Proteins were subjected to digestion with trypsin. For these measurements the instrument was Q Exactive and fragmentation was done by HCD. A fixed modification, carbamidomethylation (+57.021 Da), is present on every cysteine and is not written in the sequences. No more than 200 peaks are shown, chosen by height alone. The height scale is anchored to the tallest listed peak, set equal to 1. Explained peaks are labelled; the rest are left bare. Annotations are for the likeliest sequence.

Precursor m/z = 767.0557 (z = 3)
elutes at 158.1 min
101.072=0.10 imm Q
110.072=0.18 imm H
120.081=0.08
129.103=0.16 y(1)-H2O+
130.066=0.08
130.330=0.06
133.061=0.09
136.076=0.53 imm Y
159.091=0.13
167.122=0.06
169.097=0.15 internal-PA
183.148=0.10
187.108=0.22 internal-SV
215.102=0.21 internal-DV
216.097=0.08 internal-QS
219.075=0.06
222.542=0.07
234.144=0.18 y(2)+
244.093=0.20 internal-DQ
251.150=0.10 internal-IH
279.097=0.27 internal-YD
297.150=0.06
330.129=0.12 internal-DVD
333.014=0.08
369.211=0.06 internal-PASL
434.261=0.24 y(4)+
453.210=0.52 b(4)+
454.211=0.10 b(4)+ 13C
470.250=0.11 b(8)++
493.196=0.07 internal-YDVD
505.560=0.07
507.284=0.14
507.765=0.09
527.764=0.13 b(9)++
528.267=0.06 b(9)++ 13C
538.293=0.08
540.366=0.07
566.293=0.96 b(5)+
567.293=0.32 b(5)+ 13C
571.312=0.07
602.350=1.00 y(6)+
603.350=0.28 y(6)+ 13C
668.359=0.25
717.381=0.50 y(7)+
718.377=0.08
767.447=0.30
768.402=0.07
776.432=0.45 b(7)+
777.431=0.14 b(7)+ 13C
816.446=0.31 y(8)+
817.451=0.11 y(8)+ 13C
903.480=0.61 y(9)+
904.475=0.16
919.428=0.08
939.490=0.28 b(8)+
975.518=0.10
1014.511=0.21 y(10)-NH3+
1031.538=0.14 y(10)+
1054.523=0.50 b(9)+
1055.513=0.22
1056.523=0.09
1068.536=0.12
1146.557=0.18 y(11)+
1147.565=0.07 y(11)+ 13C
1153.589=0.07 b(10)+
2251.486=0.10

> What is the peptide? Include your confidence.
{"DSIHIPIYDVDQSVDPASLSK": 0.99}

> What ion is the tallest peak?
The m/z 602.350 peak is y(6)+, meaning the last 6 residues (PASLSK), charge 1+.

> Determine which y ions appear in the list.
y2, y4, y6, y7, y8, y9, y10 and y11.

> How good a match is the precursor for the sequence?
Theoretical m/z 767.0533; mass error +3.2 ppm.